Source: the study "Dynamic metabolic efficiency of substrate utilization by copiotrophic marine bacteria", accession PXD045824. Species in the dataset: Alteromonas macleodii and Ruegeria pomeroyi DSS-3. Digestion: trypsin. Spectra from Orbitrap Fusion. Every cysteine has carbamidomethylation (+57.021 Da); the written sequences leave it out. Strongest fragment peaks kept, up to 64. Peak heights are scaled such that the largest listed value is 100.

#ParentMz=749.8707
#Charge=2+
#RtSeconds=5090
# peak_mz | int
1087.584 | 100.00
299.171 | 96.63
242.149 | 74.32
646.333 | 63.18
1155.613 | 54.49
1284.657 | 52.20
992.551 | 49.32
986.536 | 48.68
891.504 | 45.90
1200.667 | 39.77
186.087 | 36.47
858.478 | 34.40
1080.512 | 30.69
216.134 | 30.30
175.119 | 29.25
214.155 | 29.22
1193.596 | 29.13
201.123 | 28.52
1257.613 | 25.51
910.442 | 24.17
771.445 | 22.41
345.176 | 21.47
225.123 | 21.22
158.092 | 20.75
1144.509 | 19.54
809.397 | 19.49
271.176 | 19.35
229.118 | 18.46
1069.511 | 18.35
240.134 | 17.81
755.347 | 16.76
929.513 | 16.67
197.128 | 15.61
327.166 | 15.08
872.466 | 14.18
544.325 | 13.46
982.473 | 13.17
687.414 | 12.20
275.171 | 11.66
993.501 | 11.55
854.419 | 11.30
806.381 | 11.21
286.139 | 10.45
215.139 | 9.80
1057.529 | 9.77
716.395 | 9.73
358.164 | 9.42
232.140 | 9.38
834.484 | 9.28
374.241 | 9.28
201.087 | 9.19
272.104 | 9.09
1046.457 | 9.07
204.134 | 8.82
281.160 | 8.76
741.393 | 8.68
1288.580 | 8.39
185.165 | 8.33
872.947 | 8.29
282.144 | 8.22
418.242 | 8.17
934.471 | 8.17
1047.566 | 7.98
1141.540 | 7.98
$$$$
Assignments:
175.119 y1 +R
232.140 y2 +G
418.242 y4 +SV
646.333 y6 +PM
809.397 y7 +Y
910.442 y8 +T
1144.509 y10 +SM(ox)
242.149 b2 +LQ
158.092 y1-NH3
1080.512 y10-CH4SO
1193.596 y11-CH4SO
225.123 b2-NH3
214.155 a2
Potential peptides:
#1 LQLSM(ox)TYPMSVGR: confident
Formula: C64H107N17O20S2
Precursor mass error: -3.4 ppm
Bond coverage: 8 of 12
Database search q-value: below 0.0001
From protein: Alkyl hydroperoxide reductase C (SPO3383, Q5LN29)
Residues: 141-153
Measured neutral mass: 1497.727 Da
Likely interfering peptide: NALITGASGGIGGAIAR [z=2] - b2 186.087, b3 299.171, y9 771.445, y10 858.478, y11 929.513, y12 986.536, y13 1087.584, y14 1200.667